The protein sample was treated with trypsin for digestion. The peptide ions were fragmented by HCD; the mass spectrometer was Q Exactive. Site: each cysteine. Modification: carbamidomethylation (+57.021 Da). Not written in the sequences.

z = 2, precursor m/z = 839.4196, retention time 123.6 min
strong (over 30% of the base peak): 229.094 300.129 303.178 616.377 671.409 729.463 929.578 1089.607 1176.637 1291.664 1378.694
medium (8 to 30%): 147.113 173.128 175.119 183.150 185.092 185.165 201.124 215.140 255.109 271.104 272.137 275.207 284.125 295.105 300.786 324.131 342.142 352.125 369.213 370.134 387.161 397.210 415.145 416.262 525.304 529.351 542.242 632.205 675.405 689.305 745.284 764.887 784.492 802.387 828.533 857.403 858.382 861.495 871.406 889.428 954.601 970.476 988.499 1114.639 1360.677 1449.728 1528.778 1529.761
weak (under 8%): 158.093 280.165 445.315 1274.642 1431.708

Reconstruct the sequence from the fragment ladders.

Precursor m/z 839.4196 at 2+ works out to 1676.825 Da neutral mass.

Series: y; read from: C-terminus; start: water plus a proton (19.018):
y1 175.119: +156.101 = R
y 303.178: +128.059 = possibly Q, or A + G
y 416.262: +113.084 = L/I
y 529.351: +113.089 = L/I
y 616.377: +87.026 = S
y 729.463: +113.086 = L/I
y 828.533: +99.070 = V
y 929.578: +101.045 = T
y 1089.607: +160.029 = C(+57.02)
y 1176.637: +87.030 = S
y 1291.664: +115.027 = perhaps D
y 1378.694: +87.030 = S
y 1449.728: +71.034 = A
What remains between the final y ion and the whole peptide (MH+)? 228.10 = possibly D + L/I, or E + V, or M + P, or N + N

b series, reading in from the N-terminus, initial value a proton (1.007):
b 229.094: +228.087 = possibly M + P, or N + N
b 300.129: +71.035 = A
b 387.161: +87.032 = S

These singly charged ions give only part of the sequence: [228.087 Da]AS[115.027 Da]SCTVLSLL[128.059 Da]R. Mass does not tell L from I, so L stands for either.

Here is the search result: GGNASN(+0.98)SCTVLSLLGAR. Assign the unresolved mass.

228.087 = GGN (calculated 228.086)
115.027 = N(+0.98) (calculated 115.027)
128.059 = GA (calculated 128.059)
Its calculated mass is 1676.815 Da, and the precursor gives 1676.825.

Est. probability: 99%
Marked peaks: 158.09: y1-NH3, 173.13: int(TV-CO), 175.12: y1, 201.12: int(TV), 229.09: b3, 272.14: a4, 300.13: b4, 303.18: y3, 370.13: b5-NH3, 387.16: b5, 416.26: y4, 529.35: y5, 616.38: y6, 729.46: y7, 802.39: y16-NH3++, 828.53: y8, 929.58: y9, 1089.61: y10, 1176.64: y11, 1274.64: y12-NH3, 1291.66: y12, 1360.68: y13-H2O, 1378.69: y13, 1431.71: y14-H2O, 1449.73: y14